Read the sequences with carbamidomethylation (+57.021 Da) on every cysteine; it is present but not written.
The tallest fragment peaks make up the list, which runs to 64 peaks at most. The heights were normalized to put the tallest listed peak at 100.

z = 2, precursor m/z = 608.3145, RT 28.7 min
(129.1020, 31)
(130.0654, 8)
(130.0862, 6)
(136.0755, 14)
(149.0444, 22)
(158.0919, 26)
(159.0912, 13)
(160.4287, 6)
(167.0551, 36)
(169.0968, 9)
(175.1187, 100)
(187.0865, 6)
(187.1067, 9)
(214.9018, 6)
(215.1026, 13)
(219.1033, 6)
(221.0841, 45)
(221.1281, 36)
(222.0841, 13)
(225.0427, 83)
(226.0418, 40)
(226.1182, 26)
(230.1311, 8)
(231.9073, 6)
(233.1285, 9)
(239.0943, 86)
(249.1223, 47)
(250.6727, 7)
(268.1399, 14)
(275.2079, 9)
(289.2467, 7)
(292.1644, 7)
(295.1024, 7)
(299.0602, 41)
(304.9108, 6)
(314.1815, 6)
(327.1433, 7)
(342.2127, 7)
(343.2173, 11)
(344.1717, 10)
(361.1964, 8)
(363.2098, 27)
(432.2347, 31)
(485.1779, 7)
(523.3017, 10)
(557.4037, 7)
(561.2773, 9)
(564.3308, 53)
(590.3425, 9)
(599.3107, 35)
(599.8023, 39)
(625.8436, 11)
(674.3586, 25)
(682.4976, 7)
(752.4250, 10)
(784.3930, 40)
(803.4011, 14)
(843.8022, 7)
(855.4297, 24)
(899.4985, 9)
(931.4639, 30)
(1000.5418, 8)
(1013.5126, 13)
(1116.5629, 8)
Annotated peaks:
  175.1187 y1 +R
  361.1964 y2 +W
  432.2347 y3 +A
  561.2773 y4 +E
  674.3586 y5 +L
  803.4011 y6 +E
  931.4639 y7 +Q
  784.3930 b6
  855.4297 b7 +A
  158.0919 y1-17
  344.1717 y2-17
  268.1399 b2-17
  599.3107 precursor-18^2+
  599.8023 precursor-17^2+
  159.0912 immonium W
Best hit: QRQELEAWR
Match confidence: 0.99
Runners-up: none
Modified residues: none; Chemical formula: C52H82N18O16; Mass error: -1.0 ppm; Intensity explained: 32%; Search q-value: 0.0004; Measured neutral mass: 1214.614 Da

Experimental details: The digest was prepared with trypsin. Measured on Orbitrap Fusion.